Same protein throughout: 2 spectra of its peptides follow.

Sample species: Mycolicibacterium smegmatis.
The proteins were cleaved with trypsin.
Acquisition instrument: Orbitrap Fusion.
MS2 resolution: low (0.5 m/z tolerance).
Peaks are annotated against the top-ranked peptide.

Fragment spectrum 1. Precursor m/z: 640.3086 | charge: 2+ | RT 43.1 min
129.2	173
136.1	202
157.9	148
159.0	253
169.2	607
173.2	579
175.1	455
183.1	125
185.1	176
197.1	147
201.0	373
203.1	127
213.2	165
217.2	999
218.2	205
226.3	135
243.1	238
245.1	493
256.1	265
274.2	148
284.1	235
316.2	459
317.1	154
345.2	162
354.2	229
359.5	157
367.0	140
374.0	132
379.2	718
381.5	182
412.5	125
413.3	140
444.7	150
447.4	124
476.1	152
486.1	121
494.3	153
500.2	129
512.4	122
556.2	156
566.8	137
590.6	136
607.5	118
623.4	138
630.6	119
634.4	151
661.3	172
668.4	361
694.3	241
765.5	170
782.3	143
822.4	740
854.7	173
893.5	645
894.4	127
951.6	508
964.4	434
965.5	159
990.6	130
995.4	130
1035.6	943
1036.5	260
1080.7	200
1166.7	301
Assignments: y1 at 175.1, y3 at 379.2, y4 at 494.3, y5 at 623.4, y6 at 694.3, y7 at 765.5, y8 at 822.4, y9 at 893.5, y9 2+ at 447.4, y10 at 964.4, y11 at 1035.6, y12 at 1166.7, b2 at 245.1, b3 at 316.2, a2 at 217.2, y9 iso1 at 894.4, y10 iso1 at 965.5, y11 iso1 at 1036.5
Sequence: IMAAAGAAEDGFR
Confidence in the match: confident, 99%

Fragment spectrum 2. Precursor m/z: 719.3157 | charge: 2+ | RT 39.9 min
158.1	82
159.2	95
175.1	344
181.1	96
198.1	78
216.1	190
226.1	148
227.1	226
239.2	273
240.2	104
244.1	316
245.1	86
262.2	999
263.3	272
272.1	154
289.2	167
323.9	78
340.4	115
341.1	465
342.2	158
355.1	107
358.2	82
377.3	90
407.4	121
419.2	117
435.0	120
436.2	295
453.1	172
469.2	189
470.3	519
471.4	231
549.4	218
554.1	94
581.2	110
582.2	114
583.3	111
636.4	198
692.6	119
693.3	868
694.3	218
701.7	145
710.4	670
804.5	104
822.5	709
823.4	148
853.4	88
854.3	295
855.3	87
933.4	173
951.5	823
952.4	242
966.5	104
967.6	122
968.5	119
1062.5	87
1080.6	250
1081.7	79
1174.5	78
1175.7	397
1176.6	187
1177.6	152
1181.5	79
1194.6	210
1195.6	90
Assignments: y1 at 175.1, y2 at 289.2, y3 at 436.2, y4 at 549.4, y5 at 636.4, y6 at 693.3, y7 at 822.5, y8 at 951.5, y9 at 1080.6, y10 at 1194.6, b2 at 244.1, b3 at 358.2, y1-NH3 at 158.1, y2-NH3 at 272.1, y3-NH3 at 419.2, y7-H2O at 804.5, y8-H2O at 933.4, y9-H2O at 1062.5, b2-H2O at 226.1, b2-NH3 at 227.1, b3-NH3 at 341.1, b4-H2O at 469.2, b4-NH3 at 470.3, a2 at 216.1, p-H2O 2+ at 710.4, y6 iso1 at 694.3, y7 iso1 at 823.4, y8 iso1 at 952.4, y9 iso1 at 1081.7, y10 iso1 at 1195.6
Sequence: QDNEEEGSLFNR
Confidence in the match: confident, 99%

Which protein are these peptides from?
acyl-CoA oxidase (MSMEG_4474, A0R0Q9).

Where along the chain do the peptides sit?
IMAAAGAAEDGFR (53-65), QDNEEEGSLFNR (480-491).

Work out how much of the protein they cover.
Of 640 residues, they cover 25 (4%).